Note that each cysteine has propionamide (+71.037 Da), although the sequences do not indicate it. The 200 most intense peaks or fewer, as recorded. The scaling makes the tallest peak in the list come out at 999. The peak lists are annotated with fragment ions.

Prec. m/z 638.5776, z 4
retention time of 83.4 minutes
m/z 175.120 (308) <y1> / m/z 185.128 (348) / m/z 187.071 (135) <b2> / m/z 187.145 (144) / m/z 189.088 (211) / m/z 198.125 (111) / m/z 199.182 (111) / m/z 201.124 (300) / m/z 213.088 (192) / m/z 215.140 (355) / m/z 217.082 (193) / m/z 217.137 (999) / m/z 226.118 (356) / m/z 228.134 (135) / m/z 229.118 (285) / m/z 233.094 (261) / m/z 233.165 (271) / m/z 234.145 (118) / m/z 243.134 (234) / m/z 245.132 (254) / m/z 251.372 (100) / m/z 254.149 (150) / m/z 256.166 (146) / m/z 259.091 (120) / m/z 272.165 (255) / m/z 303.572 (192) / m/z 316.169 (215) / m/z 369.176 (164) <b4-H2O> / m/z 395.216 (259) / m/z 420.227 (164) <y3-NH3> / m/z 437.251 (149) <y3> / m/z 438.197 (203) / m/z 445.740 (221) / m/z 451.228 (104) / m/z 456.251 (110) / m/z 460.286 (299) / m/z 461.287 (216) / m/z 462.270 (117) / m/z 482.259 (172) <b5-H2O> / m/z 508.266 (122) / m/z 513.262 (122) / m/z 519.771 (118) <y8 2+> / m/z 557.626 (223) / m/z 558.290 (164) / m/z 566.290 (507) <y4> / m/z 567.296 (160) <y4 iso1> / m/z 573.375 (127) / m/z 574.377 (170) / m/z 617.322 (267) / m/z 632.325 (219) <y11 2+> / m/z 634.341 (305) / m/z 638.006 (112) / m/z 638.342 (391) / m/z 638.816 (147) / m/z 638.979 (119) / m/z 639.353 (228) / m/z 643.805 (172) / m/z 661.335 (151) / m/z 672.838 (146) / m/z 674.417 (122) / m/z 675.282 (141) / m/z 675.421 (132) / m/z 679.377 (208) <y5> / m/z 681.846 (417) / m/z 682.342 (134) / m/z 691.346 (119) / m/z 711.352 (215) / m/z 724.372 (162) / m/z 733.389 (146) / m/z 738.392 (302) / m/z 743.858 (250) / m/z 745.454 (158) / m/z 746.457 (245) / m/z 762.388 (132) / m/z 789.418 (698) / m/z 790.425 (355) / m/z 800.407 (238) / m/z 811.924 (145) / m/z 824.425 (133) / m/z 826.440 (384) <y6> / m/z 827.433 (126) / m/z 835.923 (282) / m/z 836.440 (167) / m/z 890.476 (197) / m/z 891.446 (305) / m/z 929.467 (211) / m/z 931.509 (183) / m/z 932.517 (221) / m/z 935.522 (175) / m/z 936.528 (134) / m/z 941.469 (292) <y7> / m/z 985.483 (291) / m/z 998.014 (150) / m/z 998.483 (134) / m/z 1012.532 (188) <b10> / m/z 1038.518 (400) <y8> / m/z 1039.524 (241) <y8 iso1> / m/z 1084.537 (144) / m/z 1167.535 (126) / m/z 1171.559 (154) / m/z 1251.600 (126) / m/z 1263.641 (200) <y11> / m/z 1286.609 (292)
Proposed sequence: EGTVLLADNVIYPGAPDFLEYVR (prob. 90%)
Chemical formula: C118H179N27O36; Calculated mass: 2550.3006 Da; Precursor mass error: -7.6 ppm; Share of listed intensity explained: 18%; Bond coverage: 10 of 22; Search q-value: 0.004; Source protein: Catechol O-methyltransferase (COMT, A7MBI7); Position in protein: 213-235; Measured neutral mass: 2550.281 Da; Residues the ladder does not order: E1-G2, T3-V10, I11-Y12, P13-A15, Y21-V22

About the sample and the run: Derived from Bos taurus. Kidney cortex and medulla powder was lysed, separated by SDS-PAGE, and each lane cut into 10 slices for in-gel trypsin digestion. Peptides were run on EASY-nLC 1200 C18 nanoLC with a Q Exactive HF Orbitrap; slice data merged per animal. The sample: strain: German Holstein; material: kidney cortex and medulla; medium: total mixed ration, 15% crude protein. Protein digestion was performed with trypsin. For these measurements the instrument was Q Exactive HF.